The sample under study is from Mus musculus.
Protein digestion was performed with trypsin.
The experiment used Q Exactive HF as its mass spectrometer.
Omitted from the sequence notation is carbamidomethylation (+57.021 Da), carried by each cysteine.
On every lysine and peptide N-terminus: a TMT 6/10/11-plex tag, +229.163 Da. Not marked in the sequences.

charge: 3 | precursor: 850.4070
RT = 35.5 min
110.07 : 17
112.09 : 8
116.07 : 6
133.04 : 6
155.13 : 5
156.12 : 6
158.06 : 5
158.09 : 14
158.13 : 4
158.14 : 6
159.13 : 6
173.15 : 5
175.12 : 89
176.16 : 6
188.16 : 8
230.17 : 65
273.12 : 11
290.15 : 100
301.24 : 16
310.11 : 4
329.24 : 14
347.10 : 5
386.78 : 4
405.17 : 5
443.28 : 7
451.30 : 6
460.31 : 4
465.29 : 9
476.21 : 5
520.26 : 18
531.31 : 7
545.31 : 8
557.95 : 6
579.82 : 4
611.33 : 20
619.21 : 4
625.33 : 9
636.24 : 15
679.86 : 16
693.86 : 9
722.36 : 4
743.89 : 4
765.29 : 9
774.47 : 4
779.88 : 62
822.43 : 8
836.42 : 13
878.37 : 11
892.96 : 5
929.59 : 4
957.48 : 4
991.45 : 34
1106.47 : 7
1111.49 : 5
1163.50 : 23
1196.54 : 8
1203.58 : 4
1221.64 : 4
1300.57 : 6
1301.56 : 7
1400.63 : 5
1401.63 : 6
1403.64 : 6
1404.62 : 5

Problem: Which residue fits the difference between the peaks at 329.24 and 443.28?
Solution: gap=114.04; residue=asparagine (N); residue mass=114.04

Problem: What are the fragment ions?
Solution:
- 175.12: y1 +R
- 290.15: y2 +D
- 405.17: y3 +D
- 476.21: y4 +A
- 636.24: y5 +C
- 765.29: y6 +E
- 878.37: y7 +L
- 991.45: y8 +L
- 1106.47: y9 +D
- 1163.50: y10 +G
- 1300.57: y11 +H
- 329.24: b1 +V
- 443.28: b2 +N
- 929.59: b4 +KE
- 465.29: b4²⁺
- 545.31: b5²⁺ +C
- 625.33: b6²⁺ +C
- 693.86: b7²⁺ +H
- 722.36: b8²⁺ +G
- 779.88: b9²⁺ +D
- 836.42: b10²⁺ +L
- 892.96: b11²⁺ +L
- 957.48: b12²⁺ +E
- 158.09: y1-NH3
- 273.12: y2-NH3
- 619.21: y5-NH3
- 310.11: y5-NH3²⁺
- 301.24: a1
- 347.10: int. CAD
- 110.07: imm(H)
- 112.09: imm(R-NH3)
- 133.04: imm(C(cam))
- 230.17: intact tag
- 1301.56: y11 13C

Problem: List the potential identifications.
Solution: VNKECCHGDLLECADDR [99%]

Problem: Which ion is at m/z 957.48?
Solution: mz=957.48; ion=b12²⁺; description=the first 12 residues (VNKECCHGDLLE), charge 2+

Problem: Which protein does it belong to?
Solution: Albumin (Alb, P07724), residues 265 to 281.

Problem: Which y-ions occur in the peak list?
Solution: y1, y2, y3, y4, y5, y6, y7, y8, y9, y10 and y11.

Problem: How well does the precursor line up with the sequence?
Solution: Error in ppm: +4.6 (calculated m/z 850.4031).